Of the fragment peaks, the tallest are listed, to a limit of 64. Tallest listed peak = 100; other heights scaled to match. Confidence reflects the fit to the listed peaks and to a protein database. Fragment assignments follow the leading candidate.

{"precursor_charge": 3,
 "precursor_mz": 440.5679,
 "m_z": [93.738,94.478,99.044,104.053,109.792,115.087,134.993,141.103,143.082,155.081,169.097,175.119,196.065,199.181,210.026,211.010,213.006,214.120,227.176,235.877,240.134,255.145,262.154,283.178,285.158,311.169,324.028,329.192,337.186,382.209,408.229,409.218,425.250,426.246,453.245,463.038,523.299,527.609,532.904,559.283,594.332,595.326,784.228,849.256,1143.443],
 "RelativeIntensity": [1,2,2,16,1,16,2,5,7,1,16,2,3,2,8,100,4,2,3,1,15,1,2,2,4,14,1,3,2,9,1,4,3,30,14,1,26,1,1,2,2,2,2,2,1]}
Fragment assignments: 104.053 is imm(M) | 115.087 is a2+ | 141.103 is internal AP-CO | 143.082 is b2+ | 155.081 is internal PG | 169.097 is internal AP | 175.119 is y1+ | 214.120 is internal AAA | 240.134 is b3+ | 255.145 is y2-NH3+ | 262.154 is y5++ | 283.178 is a4+ | 285.158 is internal AAAA | 311.169 is b4+ | 329.192 is y3+ | 382.209 is b5+ | 409.218 is y4-NH3+ | 425.250 is a6+ | 426.246 is y4+ | 453.245 is b6+ | 523.299 is y5+ | 594.332 is y6+ | 595.326 is b8+
Best match: AAPAAAAAMAPPGPR (0.99)
PTMs: none
Elemental formula: C57H94N18O16S
Theoretical neutral mass: 1318.6816 Da
Error: +0.2 ppm
Intensity explained: 58%
Bonds covered: 11 of 14
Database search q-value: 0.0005
Source protein: Dihydrolipoyllysine-residue acetyltransferase component of pyruvate dehydrogenase complex, mitochondrial (Dlat, Q8BMF4)
Residues: 392-406
Precursor neutral mass: 1318.682 Da
Residues whose order the peaks leave open: G13-P14

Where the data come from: Biological source: Mus musculus. Conditions of this sample: material: heart mitochondria; extract: digitonin, BN-PAGE gel slices. Digestion of the proteins employed trypsin. Source instrument: Q Exactive. Fragment m/z values are singly charged equivalents where a charge could be assigned, and as recorded otherwise.